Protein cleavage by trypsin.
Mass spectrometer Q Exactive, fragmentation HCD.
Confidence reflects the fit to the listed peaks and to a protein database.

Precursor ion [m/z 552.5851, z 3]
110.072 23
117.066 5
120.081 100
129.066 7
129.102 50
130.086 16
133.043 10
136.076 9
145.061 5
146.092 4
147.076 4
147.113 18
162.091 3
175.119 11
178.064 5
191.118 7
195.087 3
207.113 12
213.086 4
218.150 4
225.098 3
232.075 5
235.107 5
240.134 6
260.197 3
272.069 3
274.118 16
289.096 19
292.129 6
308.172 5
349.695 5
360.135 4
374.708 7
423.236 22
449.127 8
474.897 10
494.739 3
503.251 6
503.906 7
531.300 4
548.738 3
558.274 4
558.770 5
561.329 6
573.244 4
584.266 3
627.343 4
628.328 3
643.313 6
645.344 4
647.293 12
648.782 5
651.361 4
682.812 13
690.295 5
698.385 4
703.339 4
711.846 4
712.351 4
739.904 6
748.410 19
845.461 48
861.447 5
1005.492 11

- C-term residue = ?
  R (arginine).

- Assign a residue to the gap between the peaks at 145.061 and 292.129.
  The gap comes to 147.068. The residue that fits is phenylalanine (F), residue mass 147.068.

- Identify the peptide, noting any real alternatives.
  GSFAC[Carbamidomethyl]QC[Carbamidomethyl]PPGYQKR
Certainty: 99%

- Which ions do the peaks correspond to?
  a2 117.07
imm F 120.08
imm C(cam) 133.04
imm Y 136.08
b2 145.06
y1 175.12
internal SF-CO 207.11
internal AC[Carbamidomethyl] 232.08
internal SF 235.11
b3-H2O 274.12
internal C[Carbamidomethyl]Q 289.10
b3 292.13
internal AC[Carbamidomethyl]Q 360.14
y6²⁺ 374.71
y7²⁺ 423.24
internal C[Carbamidomethyl]QC[Carbamidomethyl] 449.13
y8-NH3²⁺ 494.74
y8²⁺ 503.25
y9-NH3²⁺ 558.77
y10²⁺ 647.29
y5 651.36
y11²⁺ 682.81
y6 748.41
y7 845.46
y8 1005.49

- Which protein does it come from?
  EGF-containing fibulin-like extracellular matrix protein 1 (EFEMP1, Q12805), residues 195 to 208.

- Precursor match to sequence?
  The expected m/z is 552.5854, making the error -0.6 ppm.

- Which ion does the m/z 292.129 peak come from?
  Ion: b3. m/z: 292.129. Corresponds to the first 3 residues (GSF), charge 1+.

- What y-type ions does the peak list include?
  y1, y5, y6, y7, y8, y10 and y11.